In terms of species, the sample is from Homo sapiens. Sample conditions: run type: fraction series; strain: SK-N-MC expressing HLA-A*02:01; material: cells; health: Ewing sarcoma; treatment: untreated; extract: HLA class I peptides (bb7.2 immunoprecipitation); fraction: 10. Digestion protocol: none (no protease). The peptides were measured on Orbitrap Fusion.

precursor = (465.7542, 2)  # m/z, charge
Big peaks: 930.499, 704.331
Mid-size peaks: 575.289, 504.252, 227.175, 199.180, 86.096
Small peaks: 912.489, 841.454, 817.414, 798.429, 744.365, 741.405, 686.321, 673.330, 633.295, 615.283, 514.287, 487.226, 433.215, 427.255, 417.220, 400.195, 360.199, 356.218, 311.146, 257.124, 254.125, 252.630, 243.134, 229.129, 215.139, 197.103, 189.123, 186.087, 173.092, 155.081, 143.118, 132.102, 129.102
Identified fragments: 360.199 (y4), 417.220 (y5 +G), 504.252 (y6 +S), 252.630 (y6^2), 575.289 (y7 +A), 704.331 (y8 +E), 817.414 (y9 +L), 227.175 (b2 +LL), 356.218 (b3 +E), 427.255 (b4 +A), 514.287 (b5 +S), 841.454 (b9), 229.129 (y2-17), 400.195 (y5-17), 487.226 (y6-17), 686.321 (y8-18), 199.180 (a2), 930.499 (precursor), 215.139 (internal LE-28), 243.134 (internal LE), 86.096 (immonium L/I)
Top candidate: LLEASGGGRA, 0.99
Modifications: none
Theoretical neutral mass: 929.4930 Da
Bonds covered: 7 of 9
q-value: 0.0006
Protein: Endoplasmic reticulum lectin 1 (ERLEC1, Q96DZ1)
Residues: 24-33
Taxon: Homo sapiens
Observed mass: 929.494 Da
Order taken from the database: G7-R9